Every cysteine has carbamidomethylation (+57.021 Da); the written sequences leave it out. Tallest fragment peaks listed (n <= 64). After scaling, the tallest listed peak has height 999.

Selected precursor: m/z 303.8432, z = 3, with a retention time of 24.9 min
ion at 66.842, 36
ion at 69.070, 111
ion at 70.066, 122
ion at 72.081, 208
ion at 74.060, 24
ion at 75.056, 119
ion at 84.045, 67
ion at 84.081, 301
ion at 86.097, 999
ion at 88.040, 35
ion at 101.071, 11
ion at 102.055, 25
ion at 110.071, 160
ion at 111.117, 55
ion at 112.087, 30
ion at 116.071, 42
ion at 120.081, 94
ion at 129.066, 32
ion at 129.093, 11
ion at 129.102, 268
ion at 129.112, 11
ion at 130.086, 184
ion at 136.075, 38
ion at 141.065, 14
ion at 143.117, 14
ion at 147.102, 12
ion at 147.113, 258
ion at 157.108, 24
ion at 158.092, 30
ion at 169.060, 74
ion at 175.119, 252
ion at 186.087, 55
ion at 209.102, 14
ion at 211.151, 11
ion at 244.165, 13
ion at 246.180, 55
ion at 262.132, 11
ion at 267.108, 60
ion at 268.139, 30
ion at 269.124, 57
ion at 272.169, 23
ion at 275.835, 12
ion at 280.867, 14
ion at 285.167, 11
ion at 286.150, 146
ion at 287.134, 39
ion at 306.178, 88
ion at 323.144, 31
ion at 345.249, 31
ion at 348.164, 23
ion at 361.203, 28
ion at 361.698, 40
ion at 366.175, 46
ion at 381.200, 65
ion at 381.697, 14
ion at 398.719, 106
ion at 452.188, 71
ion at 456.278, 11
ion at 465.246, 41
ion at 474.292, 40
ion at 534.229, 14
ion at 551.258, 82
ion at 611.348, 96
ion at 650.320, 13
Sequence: IGQHEVVK 0.99
PTMs: none; Monoisotopic mass: 908.5080 Da; Explained intensity: 67%; Backbone bonds with an ion: 6 of 7; Protein: Ankyrin repeat and SAM domain-containing protein 3 (Anks3, Q9CZK6); Protein positions: 45-52; Organism: Mus musculus; Peptide ends: one end was not made by the enzyme; Residues the ladder does not order: G2-Q3
What each peak is:
ion at 66.842, 36 <none>
ion at 69.070, 111 <none>
ion at 70.066, 122 <none>
ion at 72.081, 208 <imm V>
ion at 74.060, 24 <y1^2+>
ion at 75.056, 119 <none>
ion at 84.045, 67 <imm E-18>
ion at 84.081, 301 <imm K-17>
ion at 86.097, 999 <imm L/I>
ion at 88.040, 35 <none>
ion at 101.071, 11 <imm Q>
ion at 102.055, 25 <imm E>
ion at 110.071, 160 <imm H>
ion at 111.117, 55 <none>
ion at 112.087, 30 <none>
ion at 116.071, 42 <none>
ion at 120.081, 94 <none>
ion at 129.066, 32 <none>
ion at 129.093, 11 <none>
ion at 129.102, 268 <y1-18>
ion at 129.112, 11 <none>
ion at 130.086, 184 <y1-17>
ion at 136.075, 38 <none>
ion at 141.065, 14 <none>
ion at 143.117, 14 <a2>
ion at 147.102, 12 <none>
ion at 147.113, 258 <y1>
ion at 157.108, 24 <none>
ion at 158.092, 30 <int(GQ-28)>
ion at 169.060, 74 <none>
ion at 175.119, 252 <none>
ion at 186.087, 55 <int(GQ)>
ion at 209.102, 14 <none>
ion at 211.151, 11 <none>
ion at 244.165, 13 <none>
ion at 246.180, 55 <y2>
ion at 262.132, 11 <none>
ion at 267.108, 60 <int(HE)>
ion at 268.139, 30 <none>
ion at 269.124, 57 <none>
ion at 272.169, 23 <none>
ion at 275.835, 12 <none>
ion at 280.867, 14 <none>
ion at 285.167, 11 <none>
ion at 286.150, 146 <none>
ion at 287.134, 39 <none>
ion at 306.178, 88 <y5^2+>
ion at 323.144, 31 <int(GQH)>
ion at 345.249, 31 <y3>
ion at 348.164, 23 <int(HEV-18)>
ion at 361.203, 28 <y6-18^2+>
ion at 361.698, 40 <y6-17^2+>
ion at 366.175, 46 <int(HEV)>
ion at 381.200, 65 <none>
ion at 381.697, 14 <none>
ion at 398.719, 106 <y7^2+>
ion at 452.188, 71 <int(GQHE)>
ion at 456.278, 11 <y4-18>
ion at 465.246, 41 <int(HEVV)>
ion at 474.292, 40 <y4>
ion at 534.229, 14 <none>
ion at 551.258, 82 <none>
ion at 611.348, 96 <y5>
ion at 650.320, 13 <none>

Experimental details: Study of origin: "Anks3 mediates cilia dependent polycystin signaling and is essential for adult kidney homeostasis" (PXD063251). Material from Mus musculus was analysed. Conditions of this sample: strain: Pkd1 flox/flox; Pax8rtTA; TetOCre; material: primary kidney cell culture; extract: anti-Anks3 immunoprecipitate, 75 kDa gel band. Digested with trypsin. Spectrometer: Q Exactive Plus.